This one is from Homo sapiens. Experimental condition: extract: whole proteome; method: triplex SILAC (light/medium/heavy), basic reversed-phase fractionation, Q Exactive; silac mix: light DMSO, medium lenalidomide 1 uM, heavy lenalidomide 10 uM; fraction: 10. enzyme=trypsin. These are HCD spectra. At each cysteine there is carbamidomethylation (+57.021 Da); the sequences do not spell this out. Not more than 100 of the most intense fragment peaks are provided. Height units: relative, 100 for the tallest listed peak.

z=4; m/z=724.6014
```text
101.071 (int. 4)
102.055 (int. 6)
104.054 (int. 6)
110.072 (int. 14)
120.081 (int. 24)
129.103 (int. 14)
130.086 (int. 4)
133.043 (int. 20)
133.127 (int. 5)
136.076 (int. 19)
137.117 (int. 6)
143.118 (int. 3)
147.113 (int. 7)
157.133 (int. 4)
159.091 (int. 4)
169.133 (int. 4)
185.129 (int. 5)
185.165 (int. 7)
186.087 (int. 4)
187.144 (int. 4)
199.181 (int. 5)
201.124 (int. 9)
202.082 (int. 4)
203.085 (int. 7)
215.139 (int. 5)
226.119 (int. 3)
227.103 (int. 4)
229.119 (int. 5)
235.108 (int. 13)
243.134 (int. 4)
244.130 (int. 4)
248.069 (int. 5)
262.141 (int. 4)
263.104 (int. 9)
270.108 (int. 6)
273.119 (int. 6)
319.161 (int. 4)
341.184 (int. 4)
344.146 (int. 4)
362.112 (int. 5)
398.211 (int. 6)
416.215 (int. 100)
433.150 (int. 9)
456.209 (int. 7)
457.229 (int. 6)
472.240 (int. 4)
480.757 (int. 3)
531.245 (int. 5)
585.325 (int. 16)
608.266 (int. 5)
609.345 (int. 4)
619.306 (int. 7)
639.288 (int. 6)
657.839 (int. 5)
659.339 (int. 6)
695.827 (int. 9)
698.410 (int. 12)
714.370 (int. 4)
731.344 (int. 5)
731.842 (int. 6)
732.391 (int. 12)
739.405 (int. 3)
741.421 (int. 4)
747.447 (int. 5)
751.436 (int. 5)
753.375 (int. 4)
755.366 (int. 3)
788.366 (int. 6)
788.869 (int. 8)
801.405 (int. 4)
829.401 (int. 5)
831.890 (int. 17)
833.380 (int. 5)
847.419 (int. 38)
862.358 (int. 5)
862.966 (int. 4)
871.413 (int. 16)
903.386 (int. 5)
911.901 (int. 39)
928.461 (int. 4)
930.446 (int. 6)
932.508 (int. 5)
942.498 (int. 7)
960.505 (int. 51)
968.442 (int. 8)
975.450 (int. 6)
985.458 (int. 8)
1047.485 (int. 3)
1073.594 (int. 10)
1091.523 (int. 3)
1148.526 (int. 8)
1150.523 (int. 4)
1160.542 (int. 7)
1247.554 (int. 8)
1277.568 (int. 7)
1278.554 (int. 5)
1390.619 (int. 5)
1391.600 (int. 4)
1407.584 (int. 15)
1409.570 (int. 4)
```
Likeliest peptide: DFLKDIDLICSNALEYNPDKDPGDK
Chance of being right: 99%
Modified residues: only the fixed ones
Formula: C126H195N31O45S
Precursor mass error: +4.2 ppm
Explained intensity: 74%
Bond coverage: 20 of 24
Protein match: ATPase family AAA domain-containing protein 2B (ATAD2B, Q9ULI0)
Location: 1022-1046
Taxon: Homo sapiens
Stretches of unproven order: D1-F2, L3-D5, P18-D19
Annotated peaks:
| m/z | ion |
|---|---|
| 102.055 | imm. E |
| 120.081 | imm. F |
| 129.103 | y1-H2O |
| 130.086 | y1-NH3 |
| 133.043 | imm. C(cam) |
| 136.076 | imm. Y |
| 147.113 | y1 |
| 157.133 | internal AL-CO |
| 185.129 | internal AL |
| 186.087 | internal NA |
| 201.124 | internal DI-CO |
| 202.082 | internal SN |
| 215.139 | internal LE-CO |
| 229.119 | internal DI |
| 235.108 | a2 |
| 243.134 | internal LE |
| 244.130 | y2-H2O |
| 248.069 | internal CS |
| 262.141 | y2 |
| 263.104 | b2 |
| 270.108 | internal DPG |
| 273.119 | internal SNA |
| 319.161 | y3 |
| 341.184 | internal PDK |
| 344.146 | internal DID |
| 362.112 | internal CSN |
| 398.211 | y4-H2O |
| 416.215 | y4 |
| 433.150 | internal CSNA |
| 456.209 | internal PDKD |
| 457.229 | internal DIDL |
| 472.240 | b8-NH3++ |
| 480.757 | b8++ |
| 531.245 | y5 |
| 608.266 | y16+++ |
| 619.306 | b5 |
| 639.288 | y11++ |
| 659.339 | y6 |
| 695.827 | y12++ |
| 731.344 | y13++ |
| 731.842 | y13++ isotope |
| 732.391 | b6 |
| 753.375 | b13++ |
| 788.366 | y14++ |
| 788.869 | y14++ isotope |
| 801.405 | b14-NH3++ |
| 829.401 | b7-H2O |
| 831.890 | y15++ |
| 847.419 | b7 |
| 871.413 | y8 |
| 903.386 | y16-NH3++ |
| 911.901 | y16++ |
| 932.508 | a8 |
| 942.498 | b8-H2O |
| 960.505 | b8 |
| 968.442 | y17++ |
| 985.458 | y9 |
| 1073.594 | b9 |
| 1148.526 | y10 |
| 1277.568 | y11 |